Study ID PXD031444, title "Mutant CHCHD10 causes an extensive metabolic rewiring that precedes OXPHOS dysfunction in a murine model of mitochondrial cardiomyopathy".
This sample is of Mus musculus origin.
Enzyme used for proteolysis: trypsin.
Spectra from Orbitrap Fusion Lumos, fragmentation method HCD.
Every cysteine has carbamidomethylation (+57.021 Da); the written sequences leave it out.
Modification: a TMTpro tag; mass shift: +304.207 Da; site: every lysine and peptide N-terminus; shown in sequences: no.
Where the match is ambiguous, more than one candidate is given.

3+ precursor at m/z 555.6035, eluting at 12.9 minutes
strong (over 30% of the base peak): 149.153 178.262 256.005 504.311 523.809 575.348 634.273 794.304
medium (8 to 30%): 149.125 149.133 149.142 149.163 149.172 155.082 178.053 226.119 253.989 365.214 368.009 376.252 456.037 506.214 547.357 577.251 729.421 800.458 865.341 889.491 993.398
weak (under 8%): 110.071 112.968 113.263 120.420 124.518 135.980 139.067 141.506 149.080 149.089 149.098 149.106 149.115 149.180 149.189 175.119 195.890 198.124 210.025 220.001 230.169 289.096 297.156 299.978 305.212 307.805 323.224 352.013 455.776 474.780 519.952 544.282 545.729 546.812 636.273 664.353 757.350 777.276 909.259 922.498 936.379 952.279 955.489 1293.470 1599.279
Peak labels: y(1) (175.12), GAP internal (226.12), ACG internal (289.10), AGAP internal (297.16), intact tag (305.21), b(1) (376.25), b(3) (504.31), y(4) (506.21), y(11)++ (545.73), b(4) (575.35), y(5) (577.25), y(6) (634.27), b(6) (729.42), y(7)-NH3 (777.28), y(7) (794.30), b(7) (800.46), y(8) (865.34), y(9) (936.38), y(10) (993.40)
Sequences that fit:
  AAGAPGAACGAGCNR, probability 99%
Monoisotopic mass: 1663.7843 Da; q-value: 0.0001; Protein: Protein phosphatase 1 regulatory subunit (Ppp1r3d, A2AJW4); Position in protein: 65-79; Protein's organism: Mus musculus; Order not fixed by the main ion series: A2-G3, G12-N14